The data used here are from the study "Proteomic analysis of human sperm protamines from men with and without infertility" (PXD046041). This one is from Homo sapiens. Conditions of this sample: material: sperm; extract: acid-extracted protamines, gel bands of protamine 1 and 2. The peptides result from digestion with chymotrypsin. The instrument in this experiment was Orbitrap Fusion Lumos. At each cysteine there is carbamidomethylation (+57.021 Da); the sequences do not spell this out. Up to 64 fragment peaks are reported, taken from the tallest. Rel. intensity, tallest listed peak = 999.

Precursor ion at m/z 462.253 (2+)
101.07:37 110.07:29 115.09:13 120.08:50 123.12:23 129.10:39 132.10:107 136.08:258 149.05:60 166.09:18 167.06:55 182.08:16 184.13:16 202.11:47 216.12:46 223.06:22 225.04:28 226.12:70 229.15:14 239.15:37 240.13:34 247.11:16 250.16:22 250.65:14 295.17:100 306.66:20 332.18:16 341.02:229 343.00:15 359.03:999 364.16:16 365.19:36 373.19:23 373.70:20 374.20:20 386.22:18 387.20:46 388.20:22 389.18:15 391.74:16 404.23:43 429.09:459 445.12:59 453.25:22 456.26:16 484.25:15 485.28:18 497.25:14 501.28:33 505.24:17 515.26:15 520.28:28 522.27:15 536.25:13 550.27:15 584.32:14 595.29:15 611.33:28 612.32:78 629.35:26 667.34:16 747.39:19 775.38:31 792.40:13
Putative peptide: QKFPQYL, 0.99
Modified residues: none; Chemical formula: C45H66N10O11; Monoisotopic mass: 922.4913 Da; Matched intensity: 29%; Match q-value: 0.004; Residues whose order the peaks leave open: Q1-K2
Peak identities: 136.08 imm Y; 132.10 y(1)+; 295.17 y(2)+; 612.32 b(5)-NH3+; 120.08 imm F; 387.20 b(3)-NH3+; 404.23 b(3)+; 101.07 a(1)+; 239.15 b(2)-H2O+; 240.13 b(2)-NH3+; 501.28 b(4)+; 775.38 b(6)-NH3+; 611.33 b(5)-H2O+; 520.28 y(4)+; 629.35 b(5)+; 373.19 int FPQ; 453.25 precursor-H2O++; 306.66 b(5)-NH3++; 386.22 b(3)-H2O+; 667.34 y(5)+; 389.18 int PQY; 484.25 b(4)-NH3+; 792.40 b(6)+; 536.25 int FPQY